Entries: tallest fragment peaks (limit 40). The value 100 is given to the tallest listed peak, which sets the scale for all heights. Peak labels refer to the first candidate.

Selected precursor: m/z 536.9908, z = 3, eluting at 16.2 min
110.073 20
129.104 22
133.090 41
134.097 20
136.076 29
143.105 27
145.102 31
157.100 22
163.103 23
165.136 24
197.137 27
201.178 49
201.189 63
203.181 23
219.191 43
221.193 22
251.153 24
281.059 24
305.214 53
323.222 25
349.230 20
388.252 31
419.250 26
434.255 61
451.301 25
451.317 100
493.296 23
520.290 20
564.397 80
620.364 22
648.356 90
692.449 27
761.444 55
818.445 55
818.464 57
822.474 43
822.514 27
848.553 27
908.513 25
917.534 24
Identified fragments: y1 +K[iTRAQ8plex] (451.317); y2 +I (564.397); y3 +Q (692.449); y5 +GV (848.553); b3 +[iTRAQ8plex]-TNQ (648.356); b4 +L (761.444); b5 +G (818.464); b6 +V (917.534); a3 (620.364); whole tag (305.214)
What it could be:
  [iTRAQ8plex]-TNQLGVQIK[iTRAQ8plex] [firm, 99%]
Elemental formula: C57[13C]14H125N19[15N]2O20
Calculated mass: 1607.9820 Da
Intensity explained: 37%
Backbone bonds with an ion: 6 of 8
Protein: FACT complex subunit SSRP1 (Ahy_B10g105445, A0A444X808)
Protein positions: 59-67
Observed mass: 1607.951 Da

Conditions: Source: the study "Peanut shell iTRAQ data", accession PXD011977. Sample species: Arachis hypogaea. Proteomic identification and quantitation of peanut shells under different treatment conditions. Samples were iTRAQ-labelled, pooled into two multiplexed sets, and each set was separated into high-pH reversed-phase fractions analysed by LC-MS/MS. Sample details: run type: fraction series; material: shell; extract: high-pH reversed-phase peptide fraction; itraq channels: mixed treatment conditions. enzyme=trypsin. The mass spectrometer was TripleTOF 5600.